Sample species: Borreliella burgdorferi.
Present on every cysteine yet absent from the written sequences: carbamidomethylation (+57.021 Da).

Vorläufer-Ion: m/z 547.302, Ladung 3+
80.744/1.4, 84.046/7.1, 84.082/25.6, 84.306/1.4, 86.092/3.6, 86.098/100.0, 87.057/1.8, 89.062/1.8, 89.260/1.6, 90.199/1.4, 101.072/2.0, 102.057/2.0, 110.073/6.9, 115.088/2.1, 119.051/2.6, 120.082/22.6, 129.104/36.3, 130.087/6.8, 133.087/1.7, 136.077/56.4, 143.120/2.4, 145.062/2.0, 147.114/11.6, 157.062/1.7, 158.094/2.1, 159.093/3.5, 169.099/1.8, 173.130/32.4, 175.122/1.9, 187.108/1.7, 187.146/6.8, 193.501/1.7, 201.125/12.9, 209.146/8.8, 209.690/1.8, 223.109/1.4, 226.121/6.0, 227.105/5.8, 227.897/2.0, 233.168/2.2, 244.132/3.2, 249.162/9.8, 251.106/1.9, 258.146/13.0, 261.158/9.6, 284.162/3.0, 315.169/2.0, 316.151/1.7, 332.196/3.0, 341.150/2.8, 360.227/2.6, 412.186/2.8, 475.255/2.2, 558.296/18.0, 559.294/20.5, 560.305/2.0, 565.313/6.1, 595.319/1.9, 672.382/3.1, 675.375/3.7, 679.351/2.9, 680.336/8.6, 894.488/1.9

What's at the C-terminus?
Lysine (K).

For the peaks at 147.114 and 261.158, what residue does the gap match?
The spacing comes out at 114.044. That corresponds to asparagine (N), residue mass 114.043.

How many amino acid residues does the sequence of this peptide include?
Residues: 14.

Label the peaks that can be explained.
84.046 (E-H2O immonium), 84.082 (K-NH3 immonium), 86.098 (L/I immonium), 87.057 (N immonium), 102.057 (E immonium), 120.082 (F immonium), 129.104 (y1-H2O), 130.087 (y1-NH3), 136.077 (Y immonium), 147.114 (y1), 173.130 (a2), 201.125 (b2), 244.132 (y2-NH3), 261.158 (y2), 316.151 (int(ISN[Deamidated])), 360.227 (y3), 475.255 (y4), 675.375 (y6)

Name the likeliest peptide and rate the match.
SLFYIVELISN[Deamidated]VNK
Reliability: 98%

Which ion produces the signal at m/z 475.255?
Assignment for m/z 475.255: y4, i.e. the last 4 residues (NVNK), charge 1+.

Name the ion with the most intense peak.
At m/z 86.098: L/I immonium, corresponding to the immonium ion of leucine or isoleucine.

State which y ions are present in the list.
y1, y2, y3, y4 and y6.

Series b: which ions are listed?
b2.